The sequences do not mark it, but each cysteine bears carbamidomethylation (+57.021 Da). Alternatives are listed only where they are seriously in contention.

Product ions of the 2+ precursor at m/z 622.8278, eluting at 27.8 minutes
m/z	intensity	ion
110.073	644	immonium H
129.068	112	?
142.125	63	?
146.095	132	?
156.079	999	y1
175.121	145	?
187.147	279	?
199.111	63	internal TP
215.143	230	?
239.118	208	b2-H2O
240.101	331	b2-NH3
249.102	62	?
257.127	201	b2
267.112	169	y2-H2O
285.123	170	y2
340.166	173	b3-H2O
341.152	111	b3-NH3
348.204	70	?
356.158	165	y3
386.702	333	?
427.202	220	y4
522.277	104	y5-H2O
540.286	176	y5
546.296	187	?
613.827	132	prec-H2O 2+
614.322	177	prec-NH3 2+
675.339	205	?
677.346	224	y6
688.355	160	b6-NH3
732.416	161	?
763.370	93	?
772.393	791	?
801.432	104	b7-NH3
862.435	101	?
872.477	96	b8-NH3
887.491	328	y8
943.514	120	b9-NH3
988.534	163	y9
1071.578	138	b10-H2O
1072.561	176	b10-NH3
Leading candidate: QQTPLHLAAEH, very strong, 99%
PTMs: none | Elemental formula: C54H85N17O17 | Precursor mass error: +8.1 ppm | Bond coverage: 8 of 10 | Protein match: Ankyrin repeat and death domain-containing protein 1A (ANKDD1A, Q495B1) | Position in protein: 324-334 | Taxon: Homo sapiens | Measured neutral mass: 1243.641 Da | Stretches of unproven order: P4-L5

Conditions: Organism: Homo sapiens. The spectra were recorded with HCD fragmentation.